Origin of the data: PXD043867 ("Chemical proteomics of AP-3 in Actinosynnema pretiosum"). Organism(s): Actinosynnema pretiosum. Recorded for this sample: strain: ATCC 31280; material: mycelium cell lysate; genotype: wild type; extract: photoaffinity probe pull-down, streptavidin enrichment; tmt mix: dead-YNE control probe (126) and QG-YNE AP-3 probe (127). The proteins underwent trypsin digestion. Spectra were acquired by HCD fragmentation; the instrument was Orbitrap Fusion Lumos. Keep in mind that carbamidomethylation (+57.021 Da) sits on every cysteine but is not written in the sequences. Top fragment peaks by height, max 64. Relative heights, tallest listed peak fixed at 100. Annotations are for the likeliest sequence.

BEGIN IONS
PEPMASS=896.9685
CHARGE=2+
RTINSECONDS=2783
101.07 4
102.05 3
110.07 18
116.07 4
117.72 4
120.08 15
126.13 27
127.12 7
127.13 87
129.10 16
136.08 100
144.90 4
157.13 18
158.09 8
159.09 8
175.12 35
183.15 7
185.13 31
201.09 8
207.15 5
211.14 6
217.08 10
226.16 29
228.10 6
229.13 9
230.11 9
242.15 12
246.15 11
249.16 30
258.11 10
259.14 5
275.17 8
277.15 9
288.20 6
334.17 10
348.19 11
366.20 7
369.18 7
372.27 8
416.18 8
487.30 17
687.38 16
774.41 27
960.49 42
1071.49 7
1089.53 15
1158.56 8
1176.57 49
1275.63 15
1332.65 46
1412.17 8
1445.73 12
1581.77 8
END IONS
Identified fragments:
m/z 175.12: y1 +R
m/z 246.15: y2 +A
m/z 487.30: y4 +QI
m/z 687.38: y6 +AE
m/z 774.41: y7 +S
m/z 960.49: y8 +W
m/z 1089.53: y9 +E
m/z 1176.57: y10 +S
m/z 1275.63: y11 +V
m/z 1332.65: y12 +G
m/z 1445.73: y13 +I
m/z 185.13: b2 +AL
m/z 348.19: b3 +Y
m/z 158.09: y1-NH3
m/z 229.13: y2-NH3
m/z 1158.56: y10-H2O
m/z 157.13: a2
m/z 201.09: int AE
m/z 217.08: int SE
m/z 230.11: int EQ-CO
m/z 242.15: int QI
m/z 249.16: int LY-CO
m/z 258.11: int EQ
m/z 277.15: int LY
m/z 334.17: int YIG
m/z 101.07: immonium Q
m/z 102.05: immonium E
m/z 136.08: immonium Y
m/z 159.09: immonium W
Call: ALYIGVSEWSAEQIAR (confidence 99%)
PTMs: none
Calculated monoisotopic mass: 1791.9155 Da
Precursor mass error: +3.8 ppm
Matched intensity: 66%
Source protein: Aldo/keto reductase family protein (KCV87_13645, A0AA45R6S3)
Species: Actinosynnema pretiosum
Measured neutral mass: 1791.922 Da
Residues whose order the peaks leave open: A1-L2, A11-E12, Q13-I14